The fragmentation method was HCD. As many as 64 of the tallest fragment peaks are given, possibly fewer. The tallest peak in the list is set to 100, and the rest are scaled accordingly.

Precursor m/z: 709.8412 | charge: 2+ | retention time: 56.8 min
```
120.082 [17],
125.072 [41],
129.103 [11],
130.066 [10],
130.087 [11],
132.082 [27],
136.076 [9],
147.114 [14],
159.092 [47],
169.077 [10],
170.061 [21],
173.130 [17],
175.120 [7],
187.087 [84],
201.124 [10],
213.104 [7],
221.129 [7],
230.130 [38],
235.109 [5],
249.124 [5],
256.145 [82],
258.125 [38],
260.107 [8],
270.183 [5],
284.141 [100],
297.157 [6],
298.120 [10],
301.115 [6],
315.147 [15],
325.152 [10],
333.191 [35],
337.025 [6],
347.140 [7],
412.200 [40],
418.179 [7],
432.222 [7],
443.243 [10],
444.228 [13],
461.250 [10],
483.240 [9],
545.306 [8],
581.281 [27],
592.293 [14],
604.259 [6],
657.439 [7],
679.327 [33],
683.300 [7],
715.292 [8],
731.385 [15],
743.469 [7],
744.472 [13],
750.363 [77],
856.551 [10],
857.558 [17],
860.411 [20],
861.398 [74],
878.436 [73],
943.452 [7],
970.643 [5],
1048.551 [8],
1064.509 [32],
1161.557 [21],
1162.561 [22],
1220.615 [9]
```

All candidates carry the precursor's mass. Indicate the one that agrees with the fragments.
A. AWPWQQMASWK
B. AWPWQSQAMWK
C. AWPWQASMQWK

The peptide is AWPWQASMQWK (C). Matched fragment ions of the b and y series: 8 for A, 8 for B and 10 for C.

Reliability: secure
What each peak is:
| m/z | ion |
|---|---|
| 284.141 | int(WP) |
| 256.145 | int(WP-CO) |
| 750.363 | y6 |
| 861.398 | y7-NH3 |
| 159.092 | W immonium |
| 412.200 | int(PWQ) |
| 258.125 | b2 |
| 230.130 | a2 |
| 333.191 | y2 |
| 679.327 | y5 |
| 1064.509 | y8 |
| 581.281 | y9^2 |
| 1162.561 | y9 M+1 |
| 1161.557 | y9 |
| 860.411 | y7-H2O |
| 315.147 | int(WQ) |
| 592.293 | y4 |
| 147.114 | y1 |
| 444.228 | y3-NH3 |
| 129.103 | y1-H2O |
| 130.087 | y1-NH3 |
| 443.243 | y3-H2O |
| 461.250 | y3 |
| 483.240 | int(PWQA) |
| 260.107 | int(MQ) |
| 347.140 | int(SMQ) |
| 418.179 | int(QASM) |